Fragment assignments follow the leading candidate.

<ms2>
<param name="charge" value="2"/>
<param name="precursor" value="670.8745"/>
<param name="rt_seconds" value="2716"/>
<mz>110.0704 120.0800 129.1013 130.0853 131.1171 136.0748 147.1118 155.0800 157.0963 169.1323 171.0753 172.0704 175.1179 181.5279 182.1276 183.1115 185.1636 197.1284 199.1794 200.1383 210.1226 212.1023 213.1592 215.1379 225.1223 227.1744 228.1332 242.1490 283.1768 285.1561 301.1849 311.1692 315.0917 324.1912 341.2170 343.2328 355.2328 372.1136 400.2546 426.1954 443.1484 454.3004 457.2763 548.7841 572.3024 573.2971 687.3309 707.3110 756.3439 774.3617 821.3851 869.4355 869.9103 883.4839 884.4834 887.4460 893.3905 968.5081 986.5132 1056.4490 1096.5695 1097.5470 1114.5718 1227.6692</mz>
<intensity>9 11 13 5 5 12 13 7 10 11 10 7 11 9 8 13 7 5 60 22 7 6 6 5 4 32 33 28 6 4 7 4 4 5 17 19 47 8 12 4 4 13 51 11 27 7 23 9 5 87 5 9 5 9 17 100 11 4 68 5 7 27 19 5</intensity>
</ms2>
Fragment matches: 147.11 -> y1, 343.23 -> y3, 400.25 -> y4, 457.28 -> y5, 572.30 -> y6, 687.33 -> y7, 774.36 -> y8, 887.45 -> y9, 986.51 -> y10, 1114.57 -> y11, 227.17 -> b2, 355.23 -> b3, 454.30 -> b4, 129.10 -> y1-H2O, 130.09 -> y1-NH3, 756.34 -> y8-H2O, 869.44 -> y9-H2O, 968.51 -> y10-H2O, 1096.57 -> y11-H2O, 1097.55 -> y11-NH3, 548.78 -> y11-H2O++, 199.18 -> a2, 155.08 -> internal GP, 169.13 -> internal PV-CO, 185.16 -> internal VL-CO, 197.13 -> internal PV, 200.14 -> internal QV-CO, 212.10 -> internal GGP, 213.16 -> internal VL, 228.13 -> internal QV, 242.15 -> internal LQ, 311.17 -> internal GGPV, 341.22 -> internal LQV
Leading candidate: ILQVLSDDGGPVK, 99%
Mods: none
Chemical formula: C59H101N15O20
Calculated mass: 1339.7347 Da
Matched intensity: 77%
Bond coverage: 10 of 12
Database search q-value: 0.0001
Organism: Mus musculus
Observed mass: 1339.734 Da

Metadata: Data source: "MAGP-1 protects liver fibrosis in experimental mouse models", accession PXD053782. The sample comes from Mus musculus. Liver decellularized with NaCl then SDS and acetone wash; reduced, alkylated, PNGase F deglycosylated, digested with Lys-C and trypsin, C18 desalted; nanoLC on C18 column, Orbitrap Eclipse with FAIMS, label-free DDA with HCD. Experimental condition: material: liver extracellular matrix scaffold; genotype: wild type (Mfap2+/+ littermate); treatment: carbon tetrachloride (CCl4) injection; time: 8 weeks of CCl4; extract: decellularized insoluble matrix, in-solution digest. Cleaved with trypsin. Precursors were fragmented using HCD.